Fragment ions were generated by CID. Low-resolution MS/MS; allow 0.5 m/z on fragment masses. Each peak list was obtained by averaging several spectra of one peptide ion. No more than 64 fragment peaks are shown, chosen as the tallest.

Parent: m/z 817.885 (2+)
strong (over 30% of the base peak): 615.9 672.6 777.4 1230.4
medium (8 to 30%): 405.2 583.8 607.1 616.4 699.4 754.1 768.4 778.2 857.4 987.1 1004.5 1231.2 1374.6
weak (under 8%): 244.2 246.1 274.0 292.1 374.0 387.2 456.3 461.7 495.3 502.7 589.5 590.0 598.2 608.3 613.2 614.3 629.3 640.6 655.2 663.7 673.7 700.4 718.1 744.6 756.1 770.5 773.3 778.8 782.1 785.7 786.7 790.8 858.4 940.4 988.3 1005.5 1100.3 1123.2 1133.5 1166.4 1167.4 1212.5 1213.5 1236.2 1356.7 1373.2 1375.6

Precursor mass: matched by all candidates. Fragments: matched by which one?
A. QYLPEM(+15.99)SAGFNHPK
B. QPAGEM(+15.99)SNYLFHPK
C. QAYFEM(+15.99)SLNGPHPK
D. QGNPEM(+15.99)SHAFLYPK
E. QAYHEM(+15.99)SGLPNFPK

Candidate A: QYLPEM(+15.99)SAGFNHPK. Matched ions (b and y): 16 for A, 4 for B, 6 for C, 5 for D and 6 for E.

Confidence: very high
Peak identities: y2 244.2; y4 495.3; y6 699.4; y7 770.5; y8 857.4; y9 1004.5; y9(2+) 502.7; y10 1133.5; y11 1230.4; y11(2+) 615.9; y12(2+) 672.6; y13(2+) 754.1; b2 292.1; b3 405.2; y11-18 1212.5; y11-17 1213.5; b3-18 387.2; b5-17 614.3; b12-17 1374.6; y6 iso1 700.4; y8 iso1 858.4; y9 iso1 1005.5; b12-17 iso1 1375.6